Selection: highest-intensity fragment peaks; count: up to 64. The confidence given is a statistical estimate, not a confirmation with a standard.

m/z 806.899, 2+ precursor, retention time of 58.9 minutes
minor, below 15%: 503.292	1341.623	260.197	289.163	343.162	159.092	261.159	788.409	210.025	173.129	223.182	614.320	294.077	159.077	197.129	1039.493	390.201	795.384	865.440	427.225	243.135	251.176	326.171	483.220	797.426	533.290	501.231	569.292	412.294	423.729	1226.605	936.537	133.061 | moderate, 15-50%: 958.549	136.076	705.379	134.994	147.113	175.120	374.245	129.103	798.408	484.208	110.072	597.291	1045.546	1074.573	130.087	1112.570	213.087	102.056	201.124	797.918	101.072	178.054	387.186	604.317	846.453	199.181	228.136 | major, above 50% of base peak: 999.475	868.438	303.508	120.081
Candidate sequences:
1) TGLDNLMYTAMLNR 0.99
Mods: none | Explained intensity: 37% | Bonds covered: 11 of 13 | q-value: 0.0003 | Protein match: ABC transporter ATP-binding protein (KB449_10515, A0ABT6TGG3) | Order not fixed by the main ion series: T1-G2, M11-L12
Labelled peaks:
175.120,y(1) +R
289.163,y(2) +N
533.290,y(4) +ML
604.317,y(5) +A
705.379,y(6) +T
868.438,y(7) +Y
999.475,y(8) +M
1112.570,y(9) +L
1226.605,y(10) +N
1341.623,y(11) +D
159.077,b(2) +TG
387.186,b(4) +LD
501.231,b(5) +N
614.320,b(6) +L
483.220,b(5)-H2O
484.208,b(5)-NH3
597.291,b(6)-NH3
343.162,int LDN
136.076,immonium Y

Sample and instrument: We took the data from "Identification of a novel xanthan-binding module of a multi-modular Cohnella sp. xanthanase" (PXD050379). The sample was taken from Cohnella sp. Experimental condition: strain: 56 VKM B-36720; genome: JAZDQE000000000; material: culture supernatant (secretome); extract: in-gel tryptic digest. Proteolytic enzyme: trypsin. Instrument: Q Exactive HF (fragmentation by HCD).